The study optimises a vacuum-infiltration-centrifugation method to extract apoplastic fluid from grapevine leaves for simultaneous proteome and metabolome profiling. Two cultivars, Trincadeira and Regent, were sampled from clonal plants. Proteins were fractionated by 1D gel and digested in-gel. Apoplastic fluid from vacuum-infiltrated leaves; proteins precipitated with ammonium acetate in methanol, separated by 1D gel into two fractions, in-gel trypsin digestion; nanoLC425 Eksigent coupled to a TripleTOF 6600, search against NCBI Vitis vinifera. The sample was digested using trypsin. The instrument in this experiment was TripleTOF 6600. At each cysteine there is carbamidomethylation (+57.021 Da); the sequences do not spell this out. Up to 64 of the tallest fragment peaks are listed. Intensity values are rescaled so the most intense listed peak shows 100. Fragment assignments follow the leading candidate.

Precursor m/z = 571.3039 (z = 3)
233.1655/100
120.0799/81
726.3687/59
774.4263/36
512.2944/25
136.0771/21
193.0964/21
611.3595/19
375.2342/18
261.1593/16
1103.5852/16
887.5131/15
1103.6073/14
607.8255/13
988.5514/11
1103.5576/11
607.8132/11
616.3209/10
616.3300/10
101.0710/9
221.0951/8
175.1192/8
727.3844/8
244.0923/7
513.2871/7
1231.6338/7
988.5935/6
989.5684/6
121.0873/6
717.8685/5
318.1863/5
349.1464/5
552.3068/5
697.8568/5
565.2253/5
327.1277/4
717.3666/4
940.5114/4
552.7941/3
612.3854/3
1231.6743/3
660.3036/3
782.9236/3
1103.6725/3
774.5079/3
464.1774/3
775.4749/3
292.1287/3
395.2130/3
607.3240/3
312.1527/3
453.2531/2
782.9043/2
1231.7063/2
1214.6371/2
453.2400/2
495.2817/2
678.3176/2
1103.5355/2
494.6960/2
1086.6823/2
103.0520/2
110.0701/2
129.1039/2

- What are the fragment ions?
  y1 at 175.1192; y3 at 375.2342; y4 at 512.2944; y5 at 611.3595; y6 at 774.4263; y7 at 887.5131; y8 at 988.5514; y9 at 1103.5852; y9^2 at 552.3068; y10 at 1231.6338; y10^2 at 616.3209; y11^2 at 697.8568; y12^2 at 726.3687; y13^2 at 782.9043; b2 at 261.1593; b3 at 318.1863; y10-17 at 1214.6371; y10-18^2 at 607.3240; y10-17^2 at 607.8132; y12-18^2 at 717.3666; y12-17^2 at 717.8685; a2 at 233.1655; int(GY-28) at 193.0964; int(GY) at 221.0951; int(QD) at 244.0923; int(YQ) at 292.1287; int(GYQ) at 349.1464; int(GYQD) at 464.1774; int(LYVH) at 513.2871; immonium Q at 101.0710; immonium H at 110.0701; immonium F at 120.0799; immonium Y at 136.0771; y8+i at 989.5684

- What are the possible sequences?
  FIGYQDTLYVHSLR (prob. 90%)

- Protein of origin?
  Pectinesterase (PME40_1, A0A438F3I2), residues 398 to 411; the same sequence is also encoded elsewhere (other genes: 1).

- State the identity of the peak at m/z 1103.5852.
  m/z 1103.5852, ion y9, the last 9 residues (DTLYVHSLR), charge 1+.

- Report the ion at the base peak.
  The peak at m/z 233.1655 belongs to a2, i.e. the first 2 residues (FI), charge 1+, minus CO.